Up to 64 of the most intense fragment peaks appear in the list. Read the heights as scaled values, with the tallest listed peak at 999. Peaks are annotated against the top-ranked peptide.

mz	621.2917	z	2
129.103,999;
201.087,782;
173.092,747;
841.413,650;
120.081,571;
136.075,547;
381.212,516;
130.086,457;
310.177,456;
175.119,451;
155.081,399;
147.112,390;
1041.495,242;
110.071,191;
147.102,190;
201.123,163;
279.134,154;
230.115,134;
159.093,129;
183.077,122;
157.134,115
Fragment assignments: y1-H2O (129.103); b2 (201.087); a2 (173.092); y7 (841.413); Y immonium (136.075); y3 (381.212); y1-NH3 (130.086); y2 (310.177); y1 (147.112); y9 (1041.495); b2-H2O (183.077)
Peptide call: EAAEDTMLAYK (prob. 99%)
PTMs: none | Explained intensity: 70% | Bond coverage: 5 of 10 | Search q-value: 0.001 | Source protein: 14-3-3 protein 1 (TFT1, P93206) | Taxon: Solanum lycopersicum | Measured neutral mass: 1240.569 Da | Residues whose order the peaks leave open: E1-A2, A3-E4, D5-L8

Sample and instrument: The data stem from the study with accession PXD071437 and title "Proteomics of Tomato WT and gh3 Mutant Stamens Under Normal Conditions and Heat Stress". The sample was taken from Solanum lycopersicum. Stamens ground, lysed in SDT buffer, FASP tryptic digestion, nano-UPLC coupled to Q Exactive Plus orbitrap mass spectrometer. Sample conditions: strain: Micro-Tom; material: stamens from 10 mm floral buds. The protease here was trypsin.